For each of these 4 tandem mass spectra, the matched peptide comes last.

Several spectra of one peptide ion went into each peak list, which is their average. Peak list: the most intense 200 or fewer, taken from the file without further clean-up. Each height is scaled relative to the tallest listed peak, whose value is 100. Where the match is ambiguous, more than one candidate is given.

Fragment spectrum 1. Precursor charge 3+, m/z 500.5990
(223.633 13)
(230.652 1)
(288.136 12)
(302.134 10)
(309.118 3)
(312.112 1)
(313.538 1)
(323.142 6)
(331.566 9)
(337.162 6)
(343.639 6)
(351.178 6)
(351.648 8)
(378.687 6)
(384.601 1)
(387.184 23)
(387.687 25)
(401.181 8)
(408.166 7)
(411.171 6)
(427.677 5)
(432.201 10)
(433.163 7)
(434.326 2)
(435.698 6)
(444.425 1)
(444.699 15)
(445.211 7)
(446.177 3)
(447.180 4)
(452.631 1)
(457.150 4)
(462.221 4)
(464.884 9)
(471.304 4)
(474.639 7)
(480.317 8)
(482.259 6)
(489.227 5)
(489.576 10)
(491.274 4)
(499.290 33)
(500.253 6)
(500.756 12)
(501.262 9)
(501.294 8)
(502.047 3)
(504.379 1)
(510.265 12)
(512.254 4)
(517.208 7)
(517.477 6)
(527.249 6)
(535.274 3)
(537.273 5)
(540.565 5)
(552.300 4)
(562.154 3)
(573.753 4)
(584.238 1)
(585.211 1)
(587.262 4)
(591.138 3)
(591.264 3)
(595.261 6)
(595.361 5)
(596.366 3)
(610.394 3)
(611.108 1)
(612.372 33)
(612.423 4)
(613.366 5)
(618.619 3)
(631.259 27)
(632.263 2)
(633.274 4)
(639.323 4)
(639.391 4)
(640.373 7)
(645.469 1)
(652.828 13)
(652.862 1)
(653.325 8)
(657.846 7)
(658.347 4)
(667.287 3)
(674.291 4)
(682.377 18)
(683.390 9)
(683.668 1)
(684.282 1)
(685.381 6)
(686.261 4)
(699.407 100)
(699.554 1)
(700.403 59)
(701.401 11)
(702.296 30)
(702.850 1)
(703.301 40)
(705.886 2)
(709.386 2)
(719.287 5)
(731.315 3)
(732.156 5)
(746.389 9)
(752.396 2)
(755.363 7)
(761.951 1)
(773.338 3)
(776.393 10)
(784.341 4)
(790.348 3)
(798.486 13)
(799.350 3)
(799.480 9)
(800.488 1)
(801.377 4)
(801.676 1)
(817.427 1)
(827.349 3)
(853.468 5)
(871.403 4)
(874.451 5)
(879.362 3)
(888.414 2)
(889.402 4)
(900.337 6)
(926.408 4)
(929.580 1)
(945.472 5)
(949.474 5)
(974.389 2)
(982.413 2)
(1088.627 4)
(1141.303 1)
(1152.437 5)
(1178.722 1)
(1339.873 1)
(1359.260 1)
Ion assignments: [(612.372, "y5"), (699.407, "y6 +S"), (798.486, "y7 +V"), (657.846, "y12++"), (323.142, "b3 +GQH"), (517.208, "b5 +HG"), (631.259, "b6 +N"), (702.296, "b7 +A"), (351.648, "b7++"), (801.377, "b8 +V"), (401.181, "b8++"), (888.414, "b9 +S"), (444.699, "b9++"), (482.259, "y4-NH3"), (595.361, "y5-NH3"), (682.377, "y6-NH3"), (684.282, "b7-H2O"), (784.341, "b8-NH3"), (435.698, "b9-H2O++"), (489.227, "a5"), (674.291, "a7"), (446.177, "int(HHGN)"), (480.317, "int(LLRP)"), (596.366, "y5-NH3 13C"), (613.366, "y5 13C"), (632.263, "b6 13C"), (658.347, "y12++ 13C"), (683.390, "y6-NH3 13C"), (700.403, "y6 13C"), (701.401, "y6 13C2"), (799.480, "y7 13C"), (800.488, "y7 13C2")]
Top hit: GQHHGNAVSLLRPN - 99%
Molecular formula: C63H102N24O19

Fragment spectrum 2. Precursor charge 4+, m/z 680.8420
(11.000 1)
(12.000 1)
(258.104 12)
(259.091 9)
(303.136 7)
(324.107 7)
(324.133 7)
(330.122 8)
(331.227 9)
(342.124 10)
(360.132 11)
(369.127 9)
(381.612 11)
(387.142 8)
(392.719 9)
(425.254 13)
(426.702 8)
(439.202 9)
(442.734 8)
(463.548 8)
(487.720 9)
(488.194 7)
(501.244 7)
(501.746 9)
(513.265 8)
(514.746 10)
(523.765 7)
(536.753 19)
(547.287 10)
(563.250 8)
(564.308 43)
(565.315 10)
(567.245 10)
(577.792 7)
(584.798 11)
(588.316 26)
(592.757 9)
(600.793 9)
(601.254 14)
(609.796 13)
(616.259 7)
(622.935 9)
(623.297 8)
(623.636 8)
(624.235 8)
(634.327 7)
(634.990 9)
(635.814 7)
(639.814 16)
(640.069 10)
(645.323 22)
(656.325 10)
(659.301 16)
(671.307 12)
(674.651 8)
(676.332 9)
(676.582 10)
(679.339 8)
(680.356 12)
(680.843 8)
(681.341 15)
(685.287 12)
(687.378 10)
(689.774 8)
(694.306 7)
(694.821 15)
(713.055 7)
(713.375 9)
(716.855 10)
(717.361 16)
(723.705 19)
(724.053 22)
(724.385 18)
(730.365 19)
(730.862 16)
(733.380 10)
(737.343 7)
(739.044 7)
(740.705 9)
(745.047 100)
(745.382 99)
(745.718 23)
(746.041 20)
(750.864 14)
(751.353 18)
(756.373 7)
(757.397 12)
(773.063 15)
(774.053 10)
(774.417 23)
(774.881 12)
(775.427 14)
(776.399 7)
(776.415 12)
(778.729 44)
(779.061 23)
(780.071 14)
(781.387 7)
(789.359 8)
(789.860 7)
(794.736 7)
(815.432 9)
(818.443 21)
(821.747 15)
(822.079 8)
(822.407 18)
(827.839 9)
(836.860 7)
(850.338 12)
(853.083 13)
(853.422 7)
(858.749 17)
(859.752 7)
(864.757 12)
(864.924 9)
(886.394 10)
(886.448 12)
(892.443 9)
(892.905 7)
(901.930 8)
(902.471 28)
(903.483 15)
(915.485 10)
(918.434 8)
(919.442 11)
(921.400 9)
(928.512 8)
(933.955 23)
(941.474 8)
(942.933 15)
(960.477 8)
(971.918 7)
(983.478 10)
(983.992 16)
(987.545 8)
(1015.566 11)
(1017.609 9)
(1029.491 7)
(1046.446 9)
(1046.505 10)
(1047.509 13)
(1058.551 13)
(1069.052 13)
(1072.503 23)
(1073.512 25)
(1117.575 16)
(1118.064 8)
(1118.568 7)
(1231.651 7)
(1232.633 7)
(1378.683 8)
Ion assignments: [(425.254, "y3 +HLR"), (588.316, "y4 +Y"), (687.378, "y5 +V"), (774.417, "y6 +S"), (902.471, "y7 +Q"), (1015.566, "y8 +L"), (1231.651, "y10 +TD"), (1378.683, "y11 +M(ox)"), (933.955, "y15++"), (983.478, "y16++ +V"), (745.047, "y19+++ +PGL"), (778.729, "y20+++ +T"), (821.747, "y21+++ +E"), (864.757, "y22+++ +E"), (258.104, "b3 +GAE"), (387.142, "b4 +E"), (488.194, "b5 +T"), (757.397, "y6-NH3"), (442.734, "y7-H2O++"), (369.127, "b4-H2O"), (567.245, "b6-H2O"), (737.343, "b8-H2O"), (676.332, "precursor-H2O++++"), (676.582, "precursor-NH3++++"), (330.122, "int(AEE)"), (342.124, "int(EET-H2O)"), (360.132, "int(EET)"), (745.382, "y19+++ 13C"), (745.718, "y19+++ 13C2"), (746.041, "y19+++ 13C3"), (775.427, "y6 13C"), (779.061, "y20+++ 13C"), (822.079, "y21+++ 13C"), (822.407, "y21+++ 13C2"), (903.483, "y7 13C"), (983.992, "y16++ 13C")]
Top hit: GAEETPGLVHLTHM(ox)TDLQSVYHLR - 99%
Molecular formula: C118H186N34O38S

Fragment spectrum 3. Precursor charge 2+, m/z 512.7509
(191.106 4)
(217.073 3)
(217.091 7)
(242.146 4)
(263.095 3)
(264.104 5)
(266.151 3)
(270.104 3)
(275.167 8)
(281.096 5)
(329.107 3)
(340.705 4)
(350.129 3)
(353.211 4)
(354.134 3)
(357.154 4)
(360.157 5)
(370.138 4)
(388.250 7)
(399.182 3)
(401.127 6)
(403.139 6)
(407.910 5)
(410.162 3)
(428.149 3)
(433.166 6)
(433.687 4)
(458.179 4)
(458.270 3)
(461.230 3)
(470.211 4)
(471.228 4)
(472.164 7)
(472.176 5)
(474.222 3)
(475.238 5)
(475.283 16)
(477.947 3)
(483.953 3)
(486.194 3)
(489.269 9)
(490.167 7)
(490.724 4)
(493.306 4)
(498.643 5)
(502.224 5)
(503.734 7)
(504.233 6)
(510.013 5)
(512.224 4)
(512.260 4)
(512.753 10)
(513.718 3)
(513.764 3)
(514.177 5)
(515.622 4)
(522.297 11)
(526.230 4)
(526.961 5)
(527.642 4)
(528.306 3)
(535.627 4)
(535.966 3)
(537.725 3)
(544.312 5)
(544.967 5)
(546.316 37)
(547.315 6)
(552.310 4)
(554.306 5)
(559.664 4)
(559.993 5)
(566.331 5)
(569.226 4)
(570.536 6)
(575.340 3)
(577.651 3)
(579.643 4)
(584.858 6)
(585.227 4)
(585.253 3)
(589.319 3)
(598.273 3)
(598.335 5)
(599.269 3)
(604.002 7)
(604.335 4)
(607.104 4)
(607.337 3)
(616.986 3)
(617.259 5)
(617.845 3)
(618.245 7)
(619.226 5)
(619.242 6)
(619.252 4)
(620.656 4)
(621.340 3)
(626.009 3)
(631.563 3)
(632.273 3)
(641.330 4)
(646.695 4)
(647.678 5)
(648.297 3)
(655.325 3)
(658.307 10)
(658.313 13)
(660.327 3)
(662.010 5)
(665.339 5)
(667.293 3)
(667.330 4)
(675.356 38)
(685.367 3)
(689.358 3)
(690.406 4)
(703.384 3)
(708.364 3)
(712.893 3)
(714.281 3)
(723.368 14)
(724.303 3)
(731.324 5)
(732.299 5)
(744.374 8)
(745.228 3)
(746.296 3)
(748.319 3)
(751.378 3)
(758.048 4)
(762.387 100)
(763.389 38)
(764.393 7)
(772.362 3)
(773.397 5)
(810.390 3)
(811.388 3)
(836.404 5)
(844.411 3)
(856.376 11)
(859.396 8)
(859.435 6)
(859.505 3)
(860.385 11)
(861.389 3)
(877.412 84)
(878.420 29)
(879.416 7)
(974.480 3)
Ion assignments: [(275.167, "y2 +QK"), (388.250, "y3 +L"), (475.283, "y4 +S"), (546.316, "y5 +A"), (675.356, "y6 +E"), (762.387, "y7 +S"), (877.412, "y8 +D"), (350.129, "b3 +FDS"), (528.306, "y5-H2O"), (744.374, "y7-H2O"), (859.396, "y8-H2O"), (619.226, "b6-H2O"), (503.734, "precursor-H2O++"), (242.146, "int(LQ)"), (403.139, "int(DSEA)"), (504.233, "precursor-H2O++ 13C"), (547.315, "y5 13C"), (763.389, "y7 13C"), (764.393, "y7 13C2"), (878.420, "y8 13C"), (879.416, "y8 13C2")]
Top hit: FDSEASLQK - 99%
Molecular formula: C44H69N11O17

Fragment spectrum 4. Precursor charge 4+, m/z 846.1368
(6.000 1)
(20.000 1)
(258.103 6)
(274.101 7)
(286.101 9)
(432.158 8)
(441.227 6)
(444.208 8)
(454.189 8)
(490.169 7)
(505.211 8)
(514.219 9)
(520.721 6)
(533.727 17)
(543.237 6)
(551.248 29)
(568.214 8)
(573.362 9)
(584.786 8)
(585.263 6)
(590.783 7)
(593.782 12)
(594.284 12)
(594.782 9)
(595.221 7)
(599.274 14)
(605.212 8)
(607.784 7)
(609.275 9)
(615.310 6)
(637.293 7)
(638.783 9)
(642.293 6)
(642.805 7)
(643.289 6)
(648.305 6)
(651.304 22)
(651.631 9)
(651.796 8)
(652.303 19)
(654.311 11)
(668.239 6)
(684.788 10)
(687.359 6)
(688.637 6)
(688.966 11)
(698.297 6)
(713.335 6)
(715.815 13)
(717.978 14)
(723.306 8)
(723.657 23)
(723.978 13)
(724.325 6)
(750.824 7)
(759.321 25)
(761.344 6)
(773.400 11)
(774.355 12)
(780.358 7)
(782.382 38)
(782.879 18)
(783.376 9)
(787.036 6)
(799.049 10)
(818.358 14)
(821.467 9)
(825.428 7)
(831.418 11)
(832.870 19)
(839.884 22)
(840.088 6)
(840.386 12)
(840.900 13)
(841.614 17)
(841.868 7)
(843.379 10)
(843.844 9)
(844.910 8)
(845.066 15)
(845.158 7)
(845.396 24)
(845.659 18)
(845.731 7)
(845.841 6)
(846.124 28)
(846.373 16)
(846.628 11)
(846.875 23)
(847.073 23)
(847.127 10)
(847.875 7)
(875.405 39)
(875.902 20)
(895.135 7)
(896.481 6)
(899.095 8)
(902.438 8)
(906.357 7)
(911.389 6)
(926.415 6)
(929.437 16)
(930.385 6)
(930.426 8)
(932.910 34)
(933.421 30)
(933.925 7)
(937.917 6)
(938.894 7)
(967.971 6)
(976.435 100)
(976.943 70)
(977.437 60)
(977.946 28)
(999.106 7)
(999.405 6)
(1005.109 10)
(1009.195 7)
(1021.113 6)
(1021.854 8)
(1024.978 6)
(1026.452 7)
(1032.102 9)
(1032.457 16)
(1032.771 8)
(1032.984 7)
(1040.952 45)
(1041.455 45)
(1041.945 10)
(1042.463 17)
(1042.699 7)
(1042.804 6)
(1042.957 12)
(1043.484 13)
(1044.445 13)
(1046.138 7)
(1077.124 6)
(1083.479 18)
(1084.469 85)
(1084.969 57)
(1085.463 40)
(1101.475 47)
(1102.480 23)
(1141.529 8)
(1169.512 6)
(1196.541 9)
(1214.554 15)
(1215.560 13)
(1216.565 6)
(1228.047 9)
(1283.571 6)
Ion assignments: [(782.382, "y13++"), (839.884, "y14++ +D"), (875.405, "y15++ +A"), (932.910, "y16++ +D"), (976.435, "y17++ +S"), (1040.952, "y18++ +E"), (1084.469, "y19++ +S"), (723.306, "y19+++"), (1169.512, "y21++ +GL"), (818.358, "y22+++ +D"), (258.103, "b2 +EQ"), (929.437, "b7"), (1044.445, "b8 +D"), (1101.475, "b9 +G"), (551.248, "b9++"), (1214.554, "b10 +L"), (607.784, "b10++"), (651.304, "b11++ +S"), (715.815, "b12++ +E"), (759.321, "b13++ +S"), (1228.047, "b22++"), (1032.102, "b27+++"), (1032.457, "y18-NH3++"), (911.389, "b7-H2O"), (1026.452, "b8-H2O"), (514.219, "b8-NH3++"), (1083.479, "b9-H2O"), (1196.541, "b10-H2O"), (599.274, "b10-NH3++"), (1283.571, "b11-H2O"), (642.293, "b11-H2O++"), (750.824, "b13-NH3++"), (843.379, "b15-H2O++"), (843.844, "b15-NH3++"), (841.614, "precursor-H2O++++"), (841.868, "precursor-NH3++++"), (846.124, "precursor++++"), (274.101, "int(SDA)"), (642.805, "b11-H2O++ 13C"), (651.796, "b11++ 13C"), (782.879, "y13++ 13C"), (783.376, "y13++ 13C2"), (840.386, "y14++ 13C"), (840.900, "y14++ 13C2"), (846.373, "precursor++++ 13C"), (846.628, "precursor++++ 13C2"), (846.875, "precursor++++ 13C3"), (875.902, "y15++ 13C"), (930.426, "b7 13C"), (933.421, "y16++ 13C"), (933.925, "y16++ 13C2"), (976.943, "y17++ 13C"), (977.437, "y17++ 13C2"), (977.946, "y17++ 13C3"), (1041.455, "y18++ 13C"), (1041.945, "y18++ 13C2"), (1042.463, "y18++ 13C3"), (1084.969, "y19++ 13C"), (1085.463, "y19++ 13C2"), (1102.480, "b9 13C"), (1215.560, "b10 13C"), (1216.565, "b10 13C2")]
Top hit: EQLKDWEDGLSESDADGSLLHEHWNSDLR - 90%
Molecular formula: C144H213N41O54

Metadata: Organism of origin: Zea mays. Frag. method: CID.